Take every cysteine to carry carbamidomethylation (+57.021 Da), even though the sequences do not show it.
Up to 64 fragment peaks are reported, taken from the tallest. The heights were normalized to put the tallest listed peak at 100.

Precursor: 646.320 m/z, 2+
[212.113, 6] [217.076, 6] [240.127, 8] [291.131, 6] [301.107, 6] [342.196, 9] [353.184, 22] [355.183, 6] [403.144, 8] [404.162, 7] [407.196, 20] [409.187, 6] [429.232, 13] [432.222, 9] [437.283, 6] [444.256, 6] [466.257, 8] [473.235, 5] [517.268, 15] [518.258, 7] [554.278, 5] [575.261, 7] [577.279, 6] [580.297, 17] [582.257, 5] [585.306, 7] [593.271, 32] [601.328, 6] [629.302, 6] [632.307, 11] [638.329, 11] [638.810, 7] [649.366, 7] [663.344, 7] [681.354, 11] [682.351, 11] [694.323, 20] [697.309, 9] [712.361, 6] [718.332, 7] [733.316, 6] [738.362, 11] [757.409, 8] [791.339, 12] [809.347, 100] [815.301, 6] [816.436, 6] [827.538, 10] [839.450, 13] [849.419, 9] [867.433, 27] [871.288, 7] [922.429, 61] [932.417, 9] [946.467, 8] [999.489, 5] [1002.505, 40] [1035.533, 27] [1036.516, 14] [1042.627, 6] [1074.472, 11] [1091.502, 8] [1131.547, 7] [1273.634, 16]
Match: QQLLDTWMEK
Match confidence: 99%
Chemical formula: C57H90N14O18S | Calculated mass: 1290.6278 Da | Cleavages seen: 6 of 9 | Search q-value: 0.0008 | Order taken from the database: M8-K10
Annotation:
- y6, 809.347
- y7, 922.429
- y4, 593.271
- b7-H2O, 867.433
- y8, 1035.533
- b3-NH3, 353.184
- y3, 407.196
- y5, 694.323
- y6-H2O, 791.339
- b6-NH3, 682.351
- b6-H2O, 681.354
- b4-NH3, 466.257
- y8^2, 518.258
- y4-H2O, 575.261

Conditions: Taxonomy: Mus musculus. The sample: material: sperm from caudal epididymis; time: 8 weeks old; multiplexed genotypes: Tmem232 knockout and wild type. Proteins were subjected to digestion with trypsin. Spectrometer: timsTOF Pro. The peak lists were processed by MaxQuant, which moves fragments of known charge to their 1+ m/z.